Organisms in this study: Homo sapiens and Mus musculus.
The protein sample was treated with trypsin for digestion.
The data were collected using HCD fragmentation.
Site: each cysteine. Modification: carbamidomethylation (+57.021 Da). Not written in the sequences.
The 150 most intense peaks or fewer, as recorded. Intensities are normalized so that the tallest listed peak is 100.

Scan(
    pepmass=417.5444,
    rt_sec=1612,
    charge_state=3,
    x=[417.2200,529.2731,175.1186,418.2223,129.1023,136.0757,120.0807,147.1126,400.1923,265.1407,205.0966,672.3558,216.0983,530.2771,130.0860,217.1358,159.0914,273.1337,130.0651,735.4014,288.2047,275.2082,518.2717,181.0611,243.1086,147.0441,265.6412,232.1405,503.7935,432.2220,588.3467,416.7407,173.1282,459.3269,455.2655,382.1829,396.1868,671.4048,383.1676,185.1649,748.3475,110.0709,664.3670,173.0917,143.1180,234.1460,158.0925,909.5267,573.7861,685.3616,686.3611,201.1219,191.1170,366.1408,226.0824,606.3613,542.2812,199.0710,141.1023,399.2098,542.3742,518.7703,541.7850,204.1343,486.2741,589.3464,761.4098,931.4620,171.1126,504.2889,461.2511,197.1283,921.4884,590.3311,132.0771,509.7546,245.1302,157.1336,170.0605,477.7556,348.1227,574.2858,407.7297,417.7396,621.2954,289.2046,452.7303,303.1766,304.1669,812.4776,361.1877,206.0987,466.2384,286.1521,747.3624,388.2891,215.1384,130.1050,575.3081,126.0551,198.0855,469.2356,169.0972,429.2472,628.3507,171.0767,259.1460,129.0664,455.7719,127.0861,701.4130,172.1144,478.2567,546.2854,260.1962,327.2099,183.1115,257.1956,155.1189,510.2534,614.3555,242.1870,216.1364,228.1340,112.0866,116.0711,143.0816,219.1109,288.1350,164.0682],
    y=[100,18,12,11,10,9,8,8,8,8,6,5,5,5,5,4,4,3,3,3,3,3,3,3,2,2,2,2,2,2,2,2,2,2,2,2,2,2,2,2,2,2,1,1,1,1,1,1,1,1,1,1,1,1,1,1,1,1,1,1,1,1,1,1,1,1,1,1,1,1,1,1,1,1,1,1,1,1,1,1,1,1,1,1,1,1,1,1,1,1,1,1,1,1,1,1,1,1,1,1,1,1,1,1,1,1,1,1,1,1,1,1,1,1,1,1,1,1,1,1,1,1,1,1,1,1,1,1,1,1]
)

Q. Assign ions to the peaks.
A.
* 147.1126 = y1
* 275.2082 = y2
* 388.2891 = y3
* 459.3269 = y4
* 606.3613 = y5
* 735.4014 = y6
* 921.4884 = y7
* 461.2511 = y7^2
* 518.2717 = y8^2
* 216.0983 = b2
* 129.1023 = y1-H2O
* 130.0860 = y1-NH3
* 257.1956 = y2-H2O
* 671.4048 = y6-CH4SO
* 429.2472 = y7-CH4SO^2
* 452.7303 = y7-NH3^2
* 509.7546 = y8-NH3^2
* 573.7861 = y9-NH3^2
* 198.0855 = b2-H2O
* 199.0710 = b2-NH3
* 159.0914 = Imm-W
* 130.1050 = y1-H2O+i
* 510.2534 = y8-NH3^2+i
* 518.7703 = y8^2+i
* 574.2858 = y9-NH3^2+i

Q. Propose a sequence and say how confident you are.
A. SQNWEM[Oxidation]AIKK, probability 0.99